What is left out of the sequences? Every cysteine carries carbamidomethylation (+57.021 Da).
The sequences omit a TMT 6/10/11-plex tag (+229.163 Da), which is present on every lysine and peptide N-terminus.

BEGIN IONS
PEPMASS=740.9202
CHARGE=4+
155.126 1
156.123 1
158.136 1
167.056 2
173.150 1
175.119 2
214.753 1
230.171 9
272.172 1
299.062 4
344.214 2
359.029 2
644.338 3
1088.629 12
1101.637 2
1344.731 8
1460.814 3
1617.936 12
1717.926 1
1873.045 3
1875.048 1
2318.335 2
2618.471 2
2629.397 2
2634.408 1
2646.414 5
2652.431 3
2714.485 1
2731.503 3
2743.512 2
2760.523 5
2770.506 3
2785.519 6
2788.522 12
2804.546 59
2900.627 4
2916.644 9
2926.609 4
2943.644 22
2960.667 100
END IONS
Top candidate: NAQKSNQNGKDSKPSSTPR - high
Modifications: only the fixed ones
Monoisotopic mass: 2959.6611 Da
Share of listed intensity explained: 46%
Bond coverage: 7 of 18
Protein match: Nucleophosmin (NPM1, P06748)
Location: 203-221
Order taken from the database: A2-N6, Q7-N8, G9-D11, S12-K13, P14-T17
Identified fragments:
y1+: 175.119
tag ion: 230.171
y2+: 272.172
b1+: 344.214
y6+: 644.338
y8+: 1088.629
b6+: 1101.637
y11+: 1617.936
b11+: 1873.045
prec+: 2960.667

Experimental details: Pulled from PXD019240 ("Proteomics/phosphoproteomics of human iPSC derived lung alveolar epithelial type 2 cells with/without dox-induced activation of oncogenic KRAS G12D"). organism=Homo sapiens. Experimental condition: strain: iPSC line with NKX2-1 GFP and SFTPC tdTomato reporters; material: iPSC-derived alveolar epithelial type 2 cells; genotype: doxycycline-inducible KRAS G12D in AAVS1; extract: phosphopeptide enrichment; tmt mix: doxycycline vs vehicle. Proteins were subjected to digestion with trypsin. Mass spectrometer used: Q Exactive HF-X. Processing: isotope clusters collapsed and converted to charge 1; other peaks left as measured.